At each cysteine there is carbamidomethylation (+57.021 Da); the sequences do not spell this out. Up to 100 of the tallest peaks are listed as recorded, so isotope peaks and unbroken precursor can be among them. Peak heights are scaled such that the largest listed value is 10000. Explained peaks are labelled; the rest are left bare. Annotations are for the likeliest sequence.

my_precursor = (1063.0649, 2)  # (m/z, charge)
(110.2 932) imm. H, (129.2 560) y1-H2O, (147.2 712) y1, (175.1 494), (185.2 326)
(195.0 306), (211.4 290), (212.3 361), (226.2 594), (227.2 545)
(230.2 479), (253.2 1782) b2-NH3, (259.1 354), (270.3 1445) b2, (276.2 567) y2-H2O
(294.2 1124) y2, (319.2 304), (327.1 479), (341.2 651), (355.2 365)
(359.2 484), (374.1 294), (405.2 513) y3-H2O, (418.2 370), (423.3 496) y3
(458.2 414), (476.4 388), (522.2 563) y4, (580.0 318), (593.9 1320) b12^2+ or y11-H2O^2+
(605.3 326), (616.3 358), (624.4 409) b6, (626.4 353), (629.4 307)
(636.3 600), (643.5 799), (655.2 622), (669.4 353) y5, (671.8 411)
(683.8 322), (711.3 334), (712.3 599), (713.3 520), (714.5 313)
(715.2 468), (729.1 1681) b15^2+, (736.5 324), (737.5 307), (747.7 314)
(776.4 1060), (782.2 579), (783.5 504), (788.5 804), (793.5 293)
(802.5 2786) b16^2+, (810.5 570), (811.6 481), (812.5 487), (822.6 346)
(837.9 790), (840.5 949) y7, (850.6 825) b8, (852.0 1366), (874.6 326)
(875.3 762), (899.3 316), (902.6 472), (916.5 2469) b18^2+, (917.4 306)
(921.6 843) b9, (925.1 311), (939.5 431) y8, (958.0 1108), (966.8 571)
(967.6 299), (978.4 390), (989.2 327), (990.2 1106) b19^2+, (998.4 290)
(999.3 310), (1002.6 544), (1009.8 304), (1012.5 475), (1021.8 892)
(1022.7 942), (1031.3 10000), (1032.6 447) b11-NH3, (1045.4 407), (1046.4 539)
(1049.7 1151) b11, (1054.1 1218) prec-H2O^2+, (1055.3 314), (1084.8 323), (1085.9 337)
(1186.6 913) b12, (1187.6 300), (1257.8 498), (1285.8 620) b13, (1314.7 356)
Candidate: LRPGAELLAGAHVGNFVEM[Oxidation]K (prob. 99%)
PTMs: oxidation on M19
Elemental formula: C94H153N27O27S
Error: +0.1 ppm
Intensity explained: 37%
Cleavages seen: 12 of 19
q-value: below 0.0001
Observed mass: 2124.115 Da

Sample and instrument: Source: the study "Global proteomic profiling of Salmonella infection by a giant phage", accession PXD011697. Sample organism: Salmonella phage SPN3US. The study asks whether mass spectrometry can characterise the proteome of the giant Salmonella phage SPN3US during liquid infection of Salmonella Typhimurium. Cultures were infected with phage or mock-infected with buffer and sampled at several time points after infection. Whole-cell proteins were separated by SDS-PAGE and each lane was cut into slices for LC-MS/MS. Sample details: material: cells; medium: M9CA medium with glucose. Digestion was done with trypsin. The mass spectrometer was Orbitrap Fusion Lumos. Expect fragment mass errors of up to 0.5 m/z.